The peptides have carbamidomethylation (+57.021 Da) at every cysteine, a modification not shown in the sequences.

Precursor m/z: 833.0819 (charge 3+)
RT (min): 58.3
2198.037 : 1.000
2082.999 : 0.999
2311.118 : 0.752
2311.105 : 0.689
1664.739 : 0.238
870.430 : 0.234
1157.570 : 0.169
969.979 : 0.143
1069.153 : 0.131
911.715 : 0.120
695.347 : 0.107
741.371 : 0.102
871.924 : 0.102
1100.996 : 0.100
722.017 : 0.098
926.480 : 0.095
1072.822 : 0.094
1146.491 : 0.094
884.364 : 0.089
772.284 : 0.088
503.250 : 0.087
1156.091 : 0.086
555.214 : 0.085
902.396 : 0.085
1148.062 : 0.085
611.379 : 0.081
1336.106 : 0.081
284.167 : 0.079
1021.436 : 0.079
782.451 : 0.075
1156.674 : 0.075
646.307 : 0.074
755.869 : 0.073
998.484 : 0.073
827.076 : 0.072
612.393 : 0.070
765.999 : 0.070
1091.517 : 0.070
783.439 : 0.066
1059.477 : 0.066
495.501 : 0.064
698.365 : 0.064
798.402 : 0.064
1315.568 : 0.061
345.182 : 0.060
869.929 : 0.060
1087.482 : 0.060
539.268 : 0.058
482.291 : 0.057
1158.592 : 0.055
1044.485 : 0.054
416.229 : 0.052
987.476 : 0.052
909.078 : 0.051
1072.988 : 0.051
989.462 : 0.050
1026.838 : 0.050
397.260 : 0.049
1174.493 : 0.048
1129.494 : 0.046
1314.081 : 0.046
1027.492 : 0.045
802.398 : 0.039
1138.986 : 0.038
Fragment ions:
284.167  y2
397.260  y3
611.379  y5
782.451  y7
755.869  y13²⁺
869.929  y15²⁺
926.480  y16²⁺
969.979  y17²⁺
998.484  y18²⁺
2082.999  y19
2198.037  y20
2311.118  y21
646.307  b7
741.371  b8-H2O
827.076  precursor-H2O³⁺
Peptide: SVLDSGSIDINEQDNQGNTILHK
Est. probability: 99%
Mass error: +5.9 ppm
Bonds covered: 12 of 22
Taxon: Flavobacterium johnsoniae
Neutral mass: 2496.224 Da
Order not shown by the fragments: S1-V2, D9-I10, N11-Q16, G17-N18, T19-I20, H22-K23

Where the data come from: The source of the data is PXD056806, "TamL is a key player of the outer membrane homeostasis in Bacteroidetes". Source organism: Flavobacterium johnsoniae. The sample: medium: CYE medium. The peptides come from proteins digested with trypsin. The instrument in this experiment was timsTOF Pro.